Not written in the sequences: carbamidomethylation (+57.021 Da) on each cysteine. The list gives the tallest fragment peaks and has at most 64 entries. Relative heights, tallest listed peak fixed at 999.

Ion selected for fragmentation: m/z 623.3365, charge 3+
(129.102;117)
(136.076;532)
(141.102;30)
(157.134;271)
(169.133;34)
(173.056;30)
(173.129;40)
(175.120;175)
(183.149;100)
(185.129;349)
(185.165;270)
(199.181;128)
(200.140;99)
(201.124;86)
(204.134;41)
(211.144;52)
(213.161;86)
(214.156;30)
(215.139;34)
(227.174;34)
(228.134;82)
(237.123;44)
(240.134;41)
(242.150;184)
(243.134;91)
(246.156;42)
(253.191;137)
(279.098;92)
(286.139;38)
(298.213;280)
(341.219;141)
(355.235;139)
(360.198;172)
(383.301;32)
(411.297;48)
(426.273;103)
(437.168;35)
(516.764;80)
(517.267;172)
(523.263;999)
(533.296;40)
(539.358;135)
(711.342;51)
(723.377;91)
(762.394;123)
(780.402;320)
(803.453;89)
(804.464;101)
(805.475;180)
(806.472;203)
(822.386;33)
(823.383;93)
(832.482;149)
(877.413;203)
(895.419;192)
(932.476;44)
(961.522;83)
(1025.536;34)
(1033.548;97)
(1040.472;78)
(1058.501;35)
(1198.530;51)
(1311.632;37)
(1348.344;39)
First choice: LAIIQLGTYDGTVYNAR (0.99)
Calculated mass: 1866.9840 Da
Mass error: +2.0 ppm
Share of listed intensity explained: 63%
Backbone bonds with an ion: 12 of 16
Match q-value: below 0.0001
Protein: Constitutive ornithine decarboxylase (speC, P21169)
Organism: Escherichia coli
Neutral mass: 1866.988 Da
Assigned peaks: imm(Y) at 136.076; a2 at 157.134; int(DG) at 173.056; int(TV-CO) at 173.129; y1 at 175.120; b2 at 185.129; int(II-CO) at 199.181; int(TV) at 201.124; int(IQ-CO) at 214.156; int(II) at 227.174; int(IQ) at 242.150; y2 at 246.156; int(YD) at 279.098; b3 at 298.213; int(IIQ) at 355.235; y3 at 360.198; a4 at 383.301; b4 at 411.297; int(AIIQ) at 426.273; int(GTYD) at 437.168; y4 at 523.263; b5 at 539.358; y6 at 723.377; y7-H2O at 762.394; y7 at 780.402; y8-H2O at 877.413; y8 at 895.419; y9-H2O at 1040.472; y9 at 1058.501; y12-H2O at 1311.632

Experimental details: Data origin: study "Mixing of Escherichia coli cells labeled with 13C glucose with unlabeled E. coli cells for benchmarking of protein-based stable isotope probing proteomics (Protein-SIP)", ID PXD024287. Sample source (organism): Escherichia coli. Recorded for this sample: strain: K-12; material: cell pellet; medium: M9 minimal medium with glucose. Proteins were subjected to digestion with trypsin. Note that the data were acquired on Q Exactive Plus with HCD fragmentation.